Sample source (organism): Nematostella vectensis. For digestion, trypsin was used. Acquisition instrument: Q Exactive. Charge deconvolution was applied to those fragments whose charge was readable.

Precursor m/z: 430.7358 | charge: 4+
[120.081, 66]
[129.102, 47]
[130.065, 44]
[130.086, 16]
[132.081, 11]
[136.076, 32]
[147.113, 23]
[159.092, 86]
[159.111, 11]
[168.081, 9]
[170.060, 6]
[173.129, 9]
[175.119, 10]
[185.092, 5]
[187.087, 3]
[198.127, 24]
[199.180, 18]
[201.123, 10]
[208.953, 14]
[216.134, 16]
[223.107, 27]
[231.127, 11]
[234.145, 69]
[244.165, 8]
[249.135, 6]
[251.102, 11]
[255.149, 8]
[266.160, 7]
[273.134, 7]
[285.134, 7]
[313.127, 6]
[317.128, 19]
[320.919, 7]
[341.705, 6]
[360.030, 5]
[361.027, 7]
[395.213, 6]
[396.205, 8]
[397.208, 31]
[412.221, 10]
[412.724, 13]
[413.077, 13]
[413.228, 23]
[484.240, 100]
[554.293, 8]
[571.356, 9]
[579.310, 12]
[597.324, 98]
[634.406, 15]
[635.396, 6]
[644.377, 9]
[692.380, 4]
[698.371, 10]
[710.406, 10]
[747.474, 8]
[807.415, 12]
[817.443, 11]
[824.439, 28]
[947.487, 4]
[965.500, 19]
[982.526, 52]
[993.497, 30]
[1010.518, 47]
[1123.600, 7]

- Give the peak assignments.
  147.11	y1 +K
234.15	y2 +S
397.21	y3 +Y
484.24	y4 +S
266.16	b2 +KH
413.23	b3 +F
597.32	b5 +PS
710.41	b6 +I
824.44	b7 +N
412.72	b7^2
1010.52	b8 +W
1123.60	b9 +L
129.10	y1-H2O
130.09	y1-NH3
216.13	y2-H2O
249.14	b2-NH3
395.21	b3-H2O
396.21	b3-NH3
579.31	b5-H2O
692.38	b6-H2O
807.42	b7-NH3
993.50	b8-NH3
982.53	a8
173.13	internal SI-CO
185.09	internal PS
201.12	internal SI
223.11	internal SY-CO
251.10	internal SY
285.13	internal HF
412.22	internal PSIN
120.08	imm. F
136.08	imm. Y
159.09	imm. W

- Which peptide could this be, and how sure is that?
  KHFPSINWLISYSK 0.99

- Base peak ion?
  m/z: 484.240 | Ion: y4 | Description: the last 4 residues (SYSK), charge 1+